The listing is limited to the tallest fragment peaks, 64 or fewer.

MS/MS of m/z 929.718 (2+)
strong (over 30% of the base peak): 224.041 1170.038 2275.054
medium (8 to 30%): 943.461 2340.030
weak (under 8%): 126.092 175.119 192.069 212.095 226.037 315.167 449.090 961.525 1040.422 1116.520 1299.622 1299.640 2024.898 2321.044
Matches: no confident match
Observed mass: 1857.421 Da

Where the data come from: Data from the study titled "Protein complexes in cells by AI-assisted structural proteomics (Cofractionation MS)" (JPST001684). Organism: Bacillus subtilis subsp. subtilis str. 168. Sample conditions: strain: 168. Proteolysis was carried out with trypsin. Spectra were acquired on Q Exactive.